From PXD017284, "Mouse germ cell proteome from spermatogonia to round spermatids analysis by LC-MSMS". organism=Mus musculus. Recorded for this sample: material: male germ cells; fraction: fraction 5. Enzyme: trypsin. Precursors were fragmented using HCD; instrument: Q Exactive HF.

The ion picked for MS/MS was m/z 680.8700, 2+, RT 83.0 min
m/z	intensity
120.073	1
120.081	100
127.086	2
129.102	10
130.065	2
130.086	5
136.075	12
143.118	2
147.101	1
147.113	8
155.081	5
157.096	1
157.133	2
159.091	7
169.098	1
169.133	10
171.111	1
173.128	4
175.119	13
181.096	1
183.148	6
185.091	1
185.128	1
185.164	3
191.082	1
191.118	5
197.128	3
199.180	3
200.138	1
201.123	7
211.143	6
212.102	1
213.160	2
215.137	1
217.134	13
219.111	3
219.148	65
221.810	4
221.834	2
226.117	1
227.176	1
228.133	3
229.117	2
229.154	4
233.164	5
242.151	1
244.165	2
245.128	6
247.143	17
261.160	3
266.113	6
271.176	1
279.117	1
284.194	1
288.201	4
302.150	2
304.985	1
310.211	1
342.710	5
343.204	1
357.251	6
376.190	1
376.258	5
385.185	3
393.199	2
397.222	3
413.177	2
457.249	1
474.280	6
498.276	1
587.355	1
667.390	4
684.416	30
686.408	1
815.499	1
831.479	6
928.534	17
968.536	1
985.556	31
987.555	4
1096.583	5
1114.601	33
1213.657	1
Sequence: FVEGPFPLWLR (0.99)
Mods: none | Formula: C69H97N15O14 | Matched intensity: 72% | Bonds covered: 10 of 10 | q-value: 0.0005 | Measured neutral mass: 1359.725 Da | Termini: one end was not made by the enzyme | Residues the ladder does not order: none
Identified fragments: 120.081 (Imm-F), 127.086 (int. GP-CO), 155.081 (int. GP), 159.091 (Imm-W), 175.119 (y1+), 183.148 (int. PL-CO), 201.123 (int. VE-CO), 211.143 (int. PL), 217.134 (int. PF-CO), 219.148 (a2+), 229.117 (int. VE), 245.128 (int. PF), 247.143 (b2+), 271.176 (y2-NH3+), 288.201 (y2+), 302.150 (int. GPF), 342.710 (y5++), 376.190 (b3+), 397.222 (int. PLW), 457.249 (y3-NH3+), 474.280 (y3+), 587.355 (y4+), 667.390 (y5-NH3+), 684.416 (y5+), 831.479 (y6+), 928.534 (y7+), 968.536 (y8-NH3+), 985.556 (y8+), 1096.583 (y9-H2O+), 1114.601 (y9+), 1213.657 (y10+)